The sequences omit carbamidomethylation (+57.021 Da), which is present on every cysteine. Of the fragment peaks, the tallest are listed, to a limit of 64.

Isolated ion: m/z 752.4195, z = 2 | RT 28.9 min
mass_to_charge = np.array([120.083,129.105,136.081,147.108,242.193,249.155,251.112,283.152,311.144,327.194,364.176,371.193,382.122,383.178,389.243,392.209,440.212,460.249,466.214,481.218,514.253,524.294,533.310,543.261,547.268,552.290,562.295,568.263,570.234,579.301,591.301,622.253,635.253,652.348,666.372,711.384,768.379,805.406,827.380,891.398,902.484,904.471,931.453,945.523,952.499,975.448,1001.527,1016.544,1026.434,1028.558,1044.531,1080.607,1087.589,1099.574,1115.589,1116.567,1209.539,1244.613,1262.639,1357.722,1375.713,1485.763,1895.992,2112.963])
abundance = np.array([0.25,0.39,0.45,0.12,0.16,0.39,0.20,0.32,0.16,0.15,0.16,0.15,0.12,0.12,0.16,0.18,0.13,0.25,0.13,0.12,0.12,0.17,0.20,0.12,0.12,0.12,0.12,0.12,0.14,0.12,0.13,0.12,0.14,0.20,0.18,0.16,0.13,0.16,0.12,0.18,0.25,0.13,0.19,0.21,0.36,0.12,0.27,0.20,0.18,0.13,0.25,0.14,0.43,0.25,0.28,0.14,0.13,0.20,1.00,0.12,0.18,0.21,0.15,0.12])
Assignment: KIYFESYIAELK
Probability correct: 0.99
Mods: none | Formula: C73H110N14O20 | Protein match: SprE (sprE, A1E5T9) | Protein positions: 421-432 | Protein's organism: Flavobacterium johnsoniae | Neutral mass: 1502.824 Da | Order not shown by the fragments: E5-S6
Peak annotations: {"147.108": "y1", "389.243": "y3", "952.499": "y8", "1099.574": "y9", "1262.639": "y10", "1375.713": "y11", "242.193": "b2", "768.379": "b6", "931.453": "b7", "466.214": "b7^2+", "1044.531": "b8", "1115.589": "b9", "1244.613": "b10", "1357.722": "b11", "129.105": "y1-18", "514.253": "b8-17^2+", "1016.544": "a8", "1087.589": "a9", "120.083": "F immonium"}

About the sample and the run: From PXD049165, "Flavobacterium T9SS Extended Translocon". The sample material stems from Flavobacterium johnsoniae UW101. The study traps the Type 9 Secretion System of Flavobacterium johnsoniae in the act of substrate transport by deleting the motor protein GldL and purifies substrate-bound translocons for cryo-EM. Proteomics of the purified SprA complex pool was used to identify co-purifying components such as PorD. A single run is deposited. Experimental condition: strain: UW101. Cleaved with trypsin. Instrument of acquisition: TripleTOF 5600.